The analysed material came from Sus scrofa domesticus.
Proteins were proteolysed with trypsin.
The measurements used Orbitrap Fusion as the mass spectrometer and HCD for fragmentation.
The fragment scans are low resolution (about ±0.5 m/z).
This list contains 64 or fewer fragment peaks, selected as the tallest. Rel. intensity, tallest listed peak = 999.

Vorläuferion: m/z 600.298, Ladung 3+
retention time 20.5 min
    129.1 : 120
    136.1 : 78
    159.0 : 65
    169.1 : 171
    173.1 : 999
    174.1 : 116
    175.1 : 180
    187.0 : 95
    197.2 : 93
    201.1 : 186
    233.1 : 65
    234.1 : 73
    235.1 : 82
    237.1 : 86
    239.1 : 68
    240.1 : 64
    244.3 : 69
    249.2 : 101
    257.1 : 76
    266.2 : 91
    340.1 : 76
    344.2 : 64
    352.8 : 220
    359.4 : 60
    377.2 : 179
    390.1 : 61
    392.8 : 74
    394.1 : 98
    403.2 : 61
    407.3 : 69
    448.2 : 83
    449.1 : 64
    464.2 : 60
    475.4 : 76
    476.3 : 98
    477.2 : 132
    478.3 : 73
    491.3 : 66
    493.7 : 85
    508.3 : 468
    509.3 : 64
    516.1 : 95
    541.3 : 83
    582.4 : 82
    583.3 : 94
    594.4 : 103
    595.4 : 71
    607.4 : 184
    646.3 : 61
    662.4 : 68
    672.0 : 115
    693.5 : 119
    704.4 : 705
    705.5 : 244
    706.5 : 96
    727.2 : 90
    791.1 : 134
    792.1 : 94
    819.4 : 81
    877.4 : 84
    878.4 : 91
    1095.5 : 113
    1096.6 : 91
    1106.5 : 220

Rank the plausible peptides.
TVQQHVGETDPVTTMR (confidence 99%)

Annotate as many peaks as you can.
[(173.1, "a2"), (704.4, "y6"), (508.3, "y4"), (705.5, "y6 isotope"), (352.8, "y6^2"), (1106.5, "y10"), (201.1, "b2"), (607.4, "y5"), (175.1, "y1"), (693.5, "b6"), (672.0, "y12^2"), (1095.5, "b10"), (1096.6, "b10 isotope"), (448.2, "y12^3"), (819.4, "y7"), (407.3, "y3"), (509.3, "y4 isotope"), (646.3, "b12^2"), (390.1, "y3-17")]

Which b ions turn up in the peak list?
b2, b6, b10 and b12.